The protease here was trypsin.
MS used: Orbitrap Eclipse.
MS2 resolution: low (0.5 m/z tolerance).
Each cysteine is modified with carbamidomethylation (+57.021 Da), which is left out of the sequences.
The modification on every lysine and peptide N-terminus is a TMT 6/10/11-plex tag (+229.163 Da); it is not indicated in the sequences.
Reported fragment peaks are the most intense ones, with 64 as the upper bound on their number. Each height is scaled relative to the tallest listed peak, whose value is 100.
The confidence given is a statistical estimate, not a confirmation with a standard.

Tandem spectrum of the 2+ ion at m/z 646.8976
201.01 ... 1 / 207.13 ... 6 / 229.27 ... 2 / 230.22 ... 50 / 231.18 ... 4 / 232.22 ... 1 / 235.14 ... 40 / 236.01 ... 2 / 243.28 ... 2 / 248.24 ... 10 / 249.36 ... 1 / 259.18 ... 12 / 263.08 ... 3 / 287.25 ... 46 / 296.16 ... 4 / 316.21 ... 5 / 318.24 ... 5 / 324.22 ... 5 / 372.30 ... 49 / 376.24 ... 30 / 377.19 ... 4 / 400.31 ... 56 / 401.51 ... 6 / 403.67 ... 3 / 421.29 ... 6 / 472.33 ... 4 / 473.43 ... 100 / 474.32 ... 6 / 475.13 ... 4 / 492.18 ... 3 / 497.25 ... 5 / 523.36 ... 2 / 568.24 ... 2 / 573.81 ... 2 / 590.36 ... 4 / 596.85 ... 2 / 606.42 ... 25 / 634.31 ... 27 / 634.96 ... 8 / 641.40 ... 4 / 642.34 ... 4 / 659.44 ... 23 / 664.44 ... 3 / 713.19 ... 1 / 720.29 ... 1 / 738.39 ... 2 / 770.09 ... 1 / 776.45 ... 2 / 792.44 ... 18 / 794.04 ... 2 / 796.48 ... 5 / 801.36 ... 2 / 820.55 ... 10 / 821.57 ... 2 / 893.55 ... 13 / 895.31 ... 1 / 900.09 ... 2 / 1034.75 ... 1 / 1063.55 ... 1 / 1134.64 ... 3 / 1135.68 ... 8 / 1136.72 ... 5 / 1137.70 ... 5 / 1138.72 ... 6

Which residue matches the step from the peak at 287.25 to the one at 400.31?
The residue mass of leucine or isoleucine (L/I) is 113.08, which matches the gap of 113.06.

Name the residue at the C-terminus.
Residue: lysine (K).

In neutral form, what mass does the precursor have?
1291.781 Da [(m/z − 1.00728) × 2].

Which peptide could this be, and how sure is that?
GLPHWPK (secure)

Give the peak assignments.
376.24 -> y(1), 473.43 -> y(2), 659.44 -> y(3), 796.48 -> y(4), 893.55 -> y(5), 287.25 -> b(1), 400.31 -> b(2), 497.25 -> b(3), 634.31 -> b(4), 820.55 -> b(5), 641.40 -> y(3)-H2O, 259.18 -> a(1), 372.30 -> a(2), 606.42 -> a(4), 792.44 -> a(5), 377.19 -> y(1) isotope, 401.51 -> b(2) isotope, 474.32 -> y(2) isotope, 821.57 -> b(5) isotope

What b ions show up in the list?
b1, b2, b3, b4 and b5.

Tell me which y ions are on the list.
y1, y2, y3, y4 and y5.

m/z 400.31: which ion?
The peak at m/z 400.31 belongs to b(2), i.e. the first 2 residues (GL), charge 1+.

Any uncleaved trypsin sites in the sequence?
No missed sites.